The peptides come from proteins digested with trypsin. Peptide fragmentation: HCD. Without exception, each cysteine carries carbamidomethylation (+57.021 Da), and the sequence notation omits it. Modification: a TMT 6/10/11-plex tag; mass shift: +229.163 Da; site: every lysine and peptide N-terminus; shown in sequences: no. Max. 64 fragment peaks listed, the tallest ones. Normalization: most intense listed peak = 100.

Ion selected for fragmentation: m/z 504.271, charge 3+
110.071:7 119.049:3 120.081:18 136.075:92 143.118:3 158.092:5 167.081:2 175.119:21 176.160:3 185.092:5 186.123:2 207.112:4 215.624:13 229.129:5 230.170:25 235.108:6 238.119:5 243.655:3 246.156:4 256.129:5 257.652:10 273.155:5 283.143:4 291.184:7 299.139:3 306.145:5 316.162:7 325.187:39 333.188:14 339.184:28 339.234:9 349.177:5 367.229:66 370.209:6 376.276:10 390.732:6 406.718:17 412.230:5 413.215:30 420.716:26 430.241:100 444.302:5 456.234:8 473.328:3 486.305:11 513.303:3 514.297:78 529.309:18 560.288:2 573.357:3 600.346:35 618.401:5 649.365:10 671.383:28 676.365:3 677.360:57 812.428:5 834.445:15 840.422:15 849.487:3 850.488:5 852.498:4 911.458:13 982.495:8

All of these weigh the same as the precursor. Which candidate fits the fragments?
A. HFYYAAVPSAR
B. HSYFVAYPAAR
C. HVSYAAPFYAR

A fits best.

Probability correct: 99%
Annotation: 430.241 [y4] | 136.075 [Imm-Y] | 514.297 [b2] | 367.229 [b1] | 677.360 [b3] | 600.346 [y6] | 413.215 [y4-NH3] | 671.383 [y7] | 339.184 [b3^2+] | 420.716 [b4^2+] | 230.170 [intact tag] | 175.119 [y1] | 120.081 [Imm-F] | 529.309 [y5] | 834.445 [y8] | 840.422 [b4] | 333.188 [y3] | 911.458 [b5] | 215.624 [y4^2+] | 486.305 [a2] | 257.652 [b2^2+] | 649.365 [a3] | 339.234 [a1] | 456.234 [b5^2+] | 982.495 [b6] | 110.071 [Imm-H] | 316.162 [y3-NH3] | 235.108 [int YA] | 412.230 [y4-H2O] | 185.092 [int PS] | 158.092 [y1-NH3] | 229.129 [y2-NH3] | 256.129 [int PSA] | 306.145 [int YAA] | 238.119 [int PSA-H2O] | 812.428 [a4] | 246.156 [y2] | 207.112 [y4-NH3^2+] | 167.081 [int PS-H2O]